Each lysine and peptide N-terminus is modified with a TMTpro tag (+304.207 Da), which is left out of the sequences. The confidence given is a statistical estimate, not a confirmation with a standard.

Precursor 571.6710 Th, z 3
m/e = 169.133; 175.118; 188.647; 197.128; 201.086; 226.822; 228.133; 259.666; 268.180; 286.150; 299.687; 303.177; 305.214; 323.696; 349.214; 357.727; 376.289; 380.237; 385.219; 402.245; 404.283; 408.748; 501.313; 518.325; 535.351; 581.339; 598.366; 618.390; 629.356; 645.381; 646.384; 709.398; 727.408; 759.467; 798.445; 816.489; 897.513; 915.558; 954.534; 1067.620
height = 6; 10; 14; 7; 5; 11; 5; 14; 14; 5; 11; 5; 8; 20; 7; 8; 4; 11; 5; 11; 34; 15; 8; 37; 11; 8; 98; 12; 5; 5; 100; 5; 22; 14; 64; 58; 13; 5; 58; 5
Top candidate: VNQLGVAEPVVQR
Confidence in the match: secure, 99%
Other contenders: none close
Theoretical neutral mass: 1711.9906 Da | Intensity explained: 83% | Bonds covered: 12 of 12 | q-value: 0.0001 | Neutral mass: 1711.991 Da | Order taken from the database: none
Labelled peaks: int(PV-CO) at 169.13 | y1 at 175.12 | int(PV) at 197.13 | int(AE) at 201.09 | int(VQ) at 228.13 | y2-NH3 at 286.15 | y5(2+) at 299.69 | y2 at 303.18 | whole tag at 305.21 | a1 at 376.29 | y3-NH3 at 385.22 | y3 at 402.25 | b1 at 404.28 | y4 at 501.31 | b2 at 518.33 | y5-NH3 at 581.34 | y5 at 598.37 | a3 at 618.39 | b3-NH3 at 629.36 | b3 at 646.38 | y6-H2O at 709.40 | y6 at 727.41 | b4 at 759.47 | y7 at 798.45 | b5 at 816.49 | y8 at 897.51 | b6 at 915.56 | y9 at 954.53 | y10 at 1067.62

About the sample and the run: Digest: trypsin. Which instrument? Orbitrap Fusion Lumos.